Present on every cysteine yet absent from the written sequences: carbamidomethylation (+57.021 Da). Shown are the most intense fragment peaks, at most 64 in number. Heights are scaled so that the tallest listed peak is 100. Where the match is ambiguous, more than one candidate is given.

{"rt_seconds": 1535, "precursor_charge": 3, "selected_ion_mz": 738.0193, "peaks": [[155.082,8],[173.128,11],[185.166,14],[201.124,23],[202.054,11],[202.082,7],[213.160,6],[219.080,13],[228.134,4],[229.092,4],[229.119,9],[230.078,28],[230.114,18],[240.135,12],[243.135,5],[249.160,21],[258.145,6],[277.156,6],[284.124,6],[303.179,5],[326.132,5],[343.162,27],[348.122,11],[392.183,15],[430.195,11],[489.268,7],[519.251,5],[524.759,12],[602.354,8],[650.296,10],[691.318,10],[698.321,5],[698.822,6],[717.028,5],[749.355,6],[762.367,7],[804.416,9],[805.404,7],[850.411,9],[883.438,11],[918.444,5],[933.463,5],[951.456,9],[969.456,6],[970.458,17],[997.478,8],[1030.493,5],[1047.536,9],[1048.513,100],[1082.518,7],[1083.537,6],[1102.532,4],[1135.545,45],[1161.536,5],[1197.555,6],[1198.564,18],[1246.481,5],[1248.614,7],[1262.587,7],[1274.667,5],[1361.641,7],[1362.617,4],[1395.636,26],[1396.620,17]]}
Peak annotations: 489.268 -> y(5); 602.354 -> y(6); 804.416 -> y(8); 1082.518 -> y(10); 1395.636 -> y(13); 698.321 -> y(13) 2+; 762.367 -> y(14) 2+; 883.438 -> y(16) 2+; 997.478 -> y(18) 2+; 219.080 -> b(2); 348.122 -> b(3); 155.082 -> b(2)-CH4SO; 284.124 -> b(3)-CH4SO; 698.822 -> y(13) 2+ iso1
Putative peptide: AM(+15.99)EVIEKPSEDYSDIGGLDK
Confidence in the match: 90%
Formula: C94H150N22O37S
Calculated mass: 2211.0253 Da
Error: +4.9 ppm
Residues the ladder does not order: A1-M2, I5-E6, P8-E10, D11-Y12, S13-D14, G16-K20

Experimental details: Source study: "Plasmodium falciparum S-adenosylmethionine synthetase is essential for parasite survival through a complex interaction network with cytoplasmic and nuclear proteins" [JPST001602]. Experimental condition: organism: Plasmodium falciparum; strain: NF54; extract: streptavidin pull-down of biotinylated proteins; method: nanoLC-MS/MS Orbitrap Exploris 480 DDA positive mode. Digestion protease: trypsin. Which fragmentation method? HCD.